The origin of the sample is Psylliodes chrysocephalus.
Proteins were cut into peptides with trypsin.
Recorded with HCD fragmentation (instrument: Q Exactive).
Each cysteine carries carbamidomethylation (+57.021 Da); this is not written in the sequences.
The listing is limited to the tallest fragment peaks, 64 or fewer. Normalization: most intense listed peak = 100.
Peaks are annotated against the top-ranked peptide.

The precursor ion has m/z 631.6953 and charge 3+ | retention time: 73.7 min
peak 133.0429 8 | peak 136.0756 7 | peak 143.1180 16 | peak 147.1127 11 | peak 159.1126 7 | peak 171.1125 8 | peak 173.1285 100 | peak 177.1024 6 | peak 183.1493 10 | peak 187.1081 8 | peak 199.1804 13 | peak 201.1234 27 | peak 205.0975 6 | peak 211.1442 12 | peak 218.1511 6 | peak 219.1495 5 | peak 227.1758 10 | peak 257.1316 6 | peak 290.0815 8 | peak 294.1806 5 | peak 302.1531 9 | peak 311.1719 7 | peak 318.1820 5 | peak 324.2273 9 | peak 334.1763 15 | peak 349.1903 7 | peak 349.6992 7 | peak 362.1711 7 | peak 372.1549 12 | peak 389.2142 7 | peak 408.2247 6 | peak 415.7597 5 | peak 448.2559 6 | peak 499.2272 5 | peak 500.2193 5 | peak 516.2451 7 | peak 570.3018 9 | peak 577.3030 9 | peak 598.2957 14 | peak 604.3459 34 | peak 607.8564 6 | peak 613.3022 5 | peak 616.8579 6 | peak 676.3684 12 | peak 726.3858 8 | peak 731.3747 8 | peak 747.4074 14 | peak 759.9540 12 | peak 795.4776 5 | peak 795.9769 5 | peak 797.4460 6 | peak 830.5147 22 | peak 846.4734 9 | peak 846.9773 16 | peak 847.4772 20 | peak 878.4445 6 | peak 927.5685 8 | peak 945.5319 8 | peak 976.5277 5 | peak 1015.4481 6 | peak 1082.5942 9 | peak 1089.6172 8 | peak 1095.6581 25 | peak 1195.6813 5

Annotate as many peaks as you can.
147.11 (y1); 294.18 (y2); 408.22 (y3); 604.35 (y5); 830.51 (y7); 415.76 (y7^2); 927.57 (y8); 1095.66 (y10); 616.86 (y11^2); 797.45 (y14^2); 846.98 (y15^2); 201.12 (b2); 173.13 (a2); 311.17 (int. PVN); 324.23 (int. PLI); 362.17 (int. VDF); 499.23 (int. DFVH); 847.48 (y15^2+i)

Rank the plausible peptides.
SIVDFVHPAPLIPVNFK
How sure: 99%

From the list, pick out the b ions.
b2.

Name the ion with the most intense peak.
The ion a2 accounts for m/z 173.1285: the first 2 residues (SI), charge 1+, minus CO.